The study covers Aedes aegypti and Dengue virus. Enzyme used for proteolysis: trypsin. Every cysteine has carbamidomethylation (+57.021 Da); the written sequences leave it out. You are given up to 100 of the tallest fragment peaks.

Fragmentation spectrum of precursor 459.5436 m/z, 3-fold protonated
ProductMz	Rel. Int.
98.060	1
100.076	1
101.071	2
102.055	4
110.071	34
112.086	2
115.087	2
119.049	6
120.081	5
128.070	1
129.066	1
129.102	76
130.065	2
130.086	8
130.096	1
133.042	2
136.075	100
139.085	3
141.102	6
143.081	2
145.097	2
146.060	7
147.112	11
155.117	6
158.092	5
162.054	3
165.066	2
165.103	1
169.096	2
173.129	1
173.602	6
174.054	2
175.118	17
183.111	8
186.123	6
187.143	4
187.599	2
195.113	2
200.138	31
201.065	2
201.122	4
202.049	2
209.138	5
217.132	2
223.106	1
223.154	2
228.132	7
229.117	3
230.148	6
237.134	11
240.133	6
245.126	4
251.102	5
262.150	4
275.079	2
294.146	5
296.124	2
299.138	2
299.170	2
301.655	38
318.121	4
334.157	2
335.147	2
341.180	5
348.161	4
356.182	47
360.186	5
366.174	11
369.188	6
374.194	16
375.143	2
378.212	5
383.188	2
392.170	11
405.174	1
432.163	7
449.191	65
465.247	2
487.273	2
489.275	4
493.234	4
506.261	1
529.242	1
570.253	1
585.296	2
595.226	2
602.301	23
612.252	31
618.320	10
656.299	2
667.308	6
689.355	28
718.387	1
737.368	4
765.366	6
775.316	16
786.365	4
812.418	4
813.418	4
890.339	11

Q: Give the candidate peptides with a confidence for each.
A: {"HVHIDYYGGCR": 0.99}

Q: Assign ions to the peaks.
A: y1 175.118 | y2 335.147 | y3 392.170 | y4 449.191 | y5 612.252 | y6 775.316 | y7 890.339 | b2 237.134 | b3 374.194 | b3 2+ 187.599 | b4 487.273 | b5 602.301 | b5 2+ 301.655 | b6 765.366 | b6 2+ 383.188 | b8 2+ 493.234 | y1-NH3 158.092 | y2-NH3 318.121 | y3-NH3 375.143 | y4-NH3 432.163 | y5-NH3 595.226 | b3-H2O 356.182 | a2 209.138 | a6 737.368 | internal ID-CO 201.122 | internal ID 229.117 | internal GGC 275.079 | internal HID 366.174 | internal VHID 465.247 | internal HIDY 529.242 | immonium H 110.071 | immonium R-NH3 112.086 | immonium C(cam) 133.042 | immonium Y 136.075

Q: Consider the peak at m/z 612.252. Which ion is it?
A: The ion observed at m/z 612.252 is y5. It represents the last 5 residues (YGGCR), charge 1+.

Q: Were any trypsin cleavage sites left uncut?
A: None present.

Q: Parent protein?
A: AAEL013656-PA (AaeL_AAEL013656, A0A1S4G072, Aedes aegypti), residues 165 to 175.